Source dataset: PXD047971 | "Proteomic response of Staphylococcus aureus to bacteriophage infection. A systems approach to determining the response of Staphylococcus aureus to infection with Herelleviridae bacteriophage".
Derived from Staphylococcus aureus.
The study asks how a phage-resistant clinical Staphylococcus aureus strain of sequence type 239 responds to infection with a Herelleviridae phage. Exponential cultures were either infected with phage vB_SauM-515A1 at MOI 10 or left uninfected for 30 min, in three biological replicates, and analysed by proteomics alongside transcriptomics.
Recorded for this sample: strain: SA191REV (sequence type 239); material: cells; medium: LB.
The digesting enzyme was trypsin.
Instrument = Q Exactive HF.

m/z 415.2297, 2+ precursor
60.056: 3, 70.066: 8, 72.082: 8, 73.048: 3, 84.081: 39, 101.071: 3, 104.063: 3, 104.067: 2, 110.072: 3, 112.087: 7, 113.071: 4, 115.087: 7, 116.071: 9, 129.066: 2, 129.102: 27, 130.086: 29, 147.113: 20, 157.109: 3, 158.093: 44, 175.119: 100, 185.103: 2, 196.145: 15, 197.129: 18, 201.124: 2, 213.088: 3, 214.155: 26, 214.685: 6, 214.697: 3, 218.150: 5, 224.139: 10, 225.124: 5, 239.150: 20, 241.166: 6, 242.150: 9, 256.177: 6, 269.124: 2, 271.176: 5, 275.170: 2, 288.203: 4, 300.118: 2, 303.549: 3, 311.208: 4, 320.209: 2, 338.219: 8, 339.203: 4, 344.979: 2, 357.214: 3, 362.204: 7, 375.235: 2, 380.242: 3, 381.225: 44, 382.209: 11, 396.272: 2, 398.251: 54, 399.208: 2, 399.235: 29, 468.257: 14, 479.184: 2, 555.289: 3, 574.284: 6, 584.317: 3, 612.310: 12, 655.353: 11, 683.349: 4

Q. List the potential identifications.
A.
* VRPDSGAK, 98%

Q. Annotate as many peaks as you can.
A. 70.07: immonium P, 72.08: immonium V, 84.08: immonium K-NH3, 112.09: immonium R-NH3, 129.10: y1-H2O, 130.09: y1-NH3, 147.11: y1, 201.12: y2-NH3, 218.15: y2, 239.15: b2-NH3, 256.18: b2, 275.17: y3, 300.12: int(PDS), 362.20: y4, 468.26: b4, 555.29: b5, 574.28: y6, 584.32: a6, 612.31: b6, 655.35: a7, 683.35: b7

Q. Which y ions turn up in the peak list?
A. y1, y2, y3, y4 and y6.

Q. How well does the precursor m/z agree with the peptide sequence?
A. The calculated value is m/z 415.2300, and the resulting error is -0.6 ppm.

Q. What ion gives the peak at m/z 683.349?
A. m/z 683.349 is identified as b7, representing the first 7 residues (VRPDSGA), charge 1+.

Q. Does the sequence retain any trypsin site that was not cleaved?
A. No site was missed.